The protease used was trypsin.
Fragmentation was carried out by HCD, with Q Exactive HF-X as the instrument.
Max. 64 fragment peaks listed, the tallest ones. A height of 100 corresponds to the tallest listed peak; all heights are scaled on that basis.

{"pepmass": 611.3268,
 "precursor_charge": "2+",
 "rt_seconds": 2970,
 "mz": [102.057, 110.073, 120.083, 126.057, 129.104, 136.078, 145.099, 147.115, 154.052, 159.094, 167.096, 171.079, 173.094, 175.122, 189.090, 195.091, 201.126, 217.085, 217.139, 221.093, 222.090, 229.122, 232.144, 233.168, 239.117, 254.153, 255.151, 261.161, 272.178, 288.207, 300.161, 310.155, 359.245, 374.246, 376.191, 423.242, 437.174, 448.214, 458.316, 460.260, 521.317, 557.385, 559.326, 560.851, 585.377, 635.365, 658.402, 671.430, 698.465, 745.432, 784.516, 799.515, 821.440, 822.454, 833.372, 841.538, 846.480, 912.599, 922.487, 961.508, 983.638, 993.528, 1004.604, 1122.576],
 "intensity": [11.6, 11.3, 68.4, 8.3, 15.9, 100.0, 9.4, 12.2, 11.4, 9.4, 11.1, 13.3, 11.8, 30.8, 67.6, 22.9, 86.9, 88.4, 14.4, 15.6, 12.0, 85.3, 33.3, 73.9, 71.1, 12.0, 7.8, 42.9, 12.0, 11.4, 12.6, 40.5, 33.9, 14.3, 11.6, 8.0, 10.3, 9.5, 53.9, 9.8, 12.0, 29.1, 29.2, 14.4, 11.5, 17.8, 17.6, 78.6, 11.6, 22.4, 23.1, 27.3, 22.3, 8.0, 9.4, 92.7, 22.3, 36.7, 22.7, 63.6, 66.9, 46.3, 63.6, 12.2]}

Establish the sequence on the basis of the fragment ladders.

Converting the precursor at m/z 611.3268 (2+) to neutral mass gives 1220.639 Da.

y series, reading in from the C-terminus, initial value water plus a proton (19.018):
y1 147.115: +128.097 = K
y2 261.161: +114.046 = N
y3 374.246: +113.085 = L/I
y4 521.317: +147.071 = F
y5 635.365: +114.048 = N
y6 821.440: +186.075 = W
y7 922.487: +101.047 = T
y8 993.528: +71.041 = A
y9 1122.576: +129.048 = E
Going from the last y ion to the whole peptide (MH+): 99.07 = V

Here is the b series, read from the N-terminus and starting from a proton (1.007):
b2 229.122: +228.115 = a gap consistent with D + L/I, or E + V
b3 300.161: +71.039 = A

Matched to VEATWNFINK, 1220.619 Da calc. These steps cannot tell L from I.

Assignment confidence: 99%
Fragment annotation: 102.057 imm(E) | 120.083 imm(F) | 129.104 y1-H2O | 147.115 y1 | 159.094 imm(W) | 201.126 a2 | 229.122 b2 | 261.161 y2 | 300.161 b3 | 374.246 y3 | 521.317 y4 | 635.365 y5 | 821.440 y6 | 922.487 y7 | 993.528 y8 | 1122.576 y9
Probable co-eluting peptide: SEYGLNVVAIR [z=2] - 175.122 y1 | 217.085 b2 | 288.207 y2 | 359.245 y3 | 437.174 b4 | 458.316 y4 | 557.385 y5 | 671.430 y6 | 784.516 y7 | 841.538 y8 | 1004.604 y9